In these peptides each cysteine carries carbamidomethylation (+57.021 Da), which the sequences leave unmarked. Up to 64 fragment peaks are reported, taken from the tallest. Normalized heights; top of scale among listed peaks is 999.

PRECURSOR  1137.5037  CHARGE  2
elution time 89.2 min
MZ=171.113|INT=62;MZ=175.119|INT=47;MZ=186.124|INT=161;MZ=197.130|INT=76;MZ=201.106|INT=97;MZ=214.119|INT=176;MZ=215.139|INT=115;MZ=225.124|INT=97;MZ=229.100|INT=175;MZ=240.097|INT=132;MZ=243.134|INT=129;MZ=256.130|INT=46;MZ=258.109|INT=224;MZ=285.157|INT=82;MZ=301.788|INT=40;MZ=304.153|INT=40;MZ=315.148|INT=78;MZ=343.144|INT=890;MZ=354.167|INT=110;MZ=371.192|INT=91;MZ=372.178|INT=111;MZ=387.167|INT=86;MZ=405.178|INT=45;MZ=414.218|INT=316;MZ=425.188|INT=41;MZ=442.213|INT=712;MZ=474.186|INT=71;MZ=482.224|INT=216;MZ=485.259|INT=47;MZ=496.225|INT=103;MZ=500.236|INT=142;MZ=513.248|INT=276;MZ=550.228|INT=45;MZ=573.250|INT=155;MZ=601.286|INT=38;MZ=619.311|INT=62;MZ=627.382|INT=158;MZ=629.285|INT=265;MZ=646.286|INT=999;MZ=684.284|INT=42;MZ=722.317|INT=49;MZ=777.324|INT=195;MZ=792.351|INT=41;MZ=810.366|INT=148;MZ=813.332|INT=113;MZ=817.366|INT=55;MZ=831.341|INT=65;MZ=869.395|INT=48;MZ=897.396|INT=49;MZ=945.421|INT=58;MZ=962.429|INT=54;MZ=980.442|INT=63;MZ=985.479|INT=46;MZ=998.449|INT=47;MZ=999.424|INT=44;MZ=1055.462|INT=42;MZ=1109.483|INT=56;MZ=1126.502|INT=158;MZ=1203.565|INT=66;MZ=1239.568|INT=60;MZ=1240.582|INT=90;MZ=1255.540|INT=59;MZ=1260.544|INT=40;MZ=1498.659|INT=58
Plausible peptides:
1. EIEQFYSTQIEEMPMNVAD, 0.99
Modifications: none | Share of listed intensity explained: 63% | Bonds covered: 11 of 18 | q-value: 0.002 | Protein: ATP-dependent RNA helicase eIF4A (SMACR_00367, A0A8S8ZRD4) | Protein positions: 377-395 | Specificity: one end was not made by the enzyme | Order not fixed by the main ion series: E1-I2, F5-Y6, P14-N16, V17-D19
Ion assignments:
  215.139 a2
  225.124 b2-H2O
  243.134 b2
  285.157 int NVA
  304.153 y3
  343.144 int PMN
  354.167 b3-H2O
  371.192 int IEQ
  372.178 b3
  387.167 int EQF-H2O
  405.178 int EQF
  442.213 int PMNV
  474.186 int MPMN
  482.224 b4-H2O
  500.236 b4
  513.248 int PMNVA
  629.285 b5-H2O
  646.286 y6
  777.324 y7
  792.351 b6-H2O
  810.366 b6
  897.396 b7
  980.442 b8-H2O
  998.449 b8
  1109.483 b9-NH3
  1126.502 b9
  1239.568 b10
  1240.582 b10 M+1

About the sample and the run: The biological material was derived from Sordaria macrospora. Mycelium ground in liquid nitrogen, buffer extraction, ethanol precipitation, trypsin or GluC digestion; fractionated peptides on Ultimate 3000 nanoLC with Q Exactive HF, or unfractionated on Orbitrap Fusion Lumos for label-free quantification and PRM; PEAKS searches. The sample: strain: R19027 (wild type); genotype: wild type; genome: PRJNA391581; material: mycelium; time: 7 days; medium: BMM liquid medium; method: trypsin digestion, pH 8. Peptides were produced with trypsin as the protease.